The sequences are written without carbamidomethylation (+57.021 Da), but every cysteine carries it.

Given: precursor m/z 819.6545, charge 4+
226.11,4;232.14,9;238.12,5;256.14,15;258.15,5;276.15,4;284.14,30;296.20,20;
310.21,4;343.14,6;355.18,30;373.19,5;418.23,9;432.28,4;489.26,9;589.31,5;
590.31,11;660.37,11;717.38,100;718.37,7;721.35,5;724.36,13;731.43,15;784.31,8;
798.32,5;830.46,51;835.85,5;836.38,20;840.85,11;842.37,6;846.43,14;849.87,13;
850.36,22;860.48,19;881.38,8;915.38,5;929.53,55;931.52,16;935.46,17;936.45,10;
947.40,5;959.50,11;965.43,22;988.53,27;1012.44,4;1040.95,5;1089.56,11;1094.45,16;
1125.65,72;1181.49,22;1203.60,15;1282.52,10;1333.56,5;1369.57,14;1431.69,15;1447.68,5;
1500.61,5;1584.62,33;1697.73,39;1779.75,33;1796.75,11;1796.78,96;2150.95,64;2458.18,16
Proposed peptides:
1) EGEGHTAEDGRDCLGIVPWAPVVLGAAELEK (0.90)
Formula: C142H223N39O48S
Theoretical neutral mass: 3274.5928 Da
Precursor error: -1.2 ppm
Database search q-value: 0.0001
Taxon: Sordaria macrospora
Stretches of unproven order: E1-G15, P18-A20, P21-V22, G25-A26, A27-L29, E30-K31
Interpreted peaks:
226.11,4 = ?;232.14,9 = ?;238.12,5 = ?;256.14,15 = internal PW-CO;258.15,5 = y2-H2O;276.15,4 = y2;284.14,30 = internal PW;296.20,20 = internal PVV;
310.21,4 = internal IVP;343.14,6 = ?;355.18,30 = internal PWA;373.19,5 = ?;418.23,9 = ?;432.28,4 = ?;489.26,9 = ?;589.31,5 = y5;
590.31,11 = ?;660.37,11 = ?;717.38,100 = y7;718.37,7 = ?;721.35,5 = ?;724.36,13 = ?;731.43,15 = ?;784.31,8 = b15-NH3++;
798.32,5 = ?;830.46,51 = y8;835.85,5 = ?;836.38,20 = ?;840.85,11 = b16-NH3++;842.37,6 = ?;846.43,14 = ?;849.87,13 = ?;
850.36,22 = ?;860.48,19 = ?;881.38,8 = ?;915.38,5 = ?;929.53,55 = y9;931.52,16 = ?;935.46,17 = ?;936.45,10 = ?;
947.40,5 = ?;959.50,11 = ?;965.43,22 = ?;988.53,27 = ?;1012.44,4 = ?;1040.95,5 = ?;1089.56,11 = ?;1094.45,16 = ?;
1125.65,72 = y11;1181.49,22 = ?;1203.60,15 = ?;1282.52,10 = ?;1333.56,5 = ?;1369.57,14 = ?;1431.69,15 = ?;1447.68,5 = ?;
1500.61,5 = ?;1584.62,33 = b15;1697.73,39 = b16;1779.75,33 = b17-NH3;1796.75,11 = ?;1796.78,96 = b17;2150.95,64 = b20;2458.18,16 = ?
Further peaks fit a co-eluting peptide: VLQSAFEALMSTSEEDMTAAAEK (3+), giving y4 418.23, y5 489.26, y6 590.31, y7 721.35, y8 836.38, b8 846.43, y9 965.43, y11 1181.49

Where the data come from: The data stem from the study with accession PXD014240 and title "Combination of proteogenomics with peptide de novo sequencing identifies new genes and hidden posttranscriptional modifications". The sample analysed here came from Sordaria macrospora. The sample: strain: R19027 (wild type); genotype: wild type; genome: PRJNA391581; material: mycelium; time: 7 days; medium: BMM liquid medium; method: trypsin digestion, pH 8. The peptides come from proteins digested with trypsin.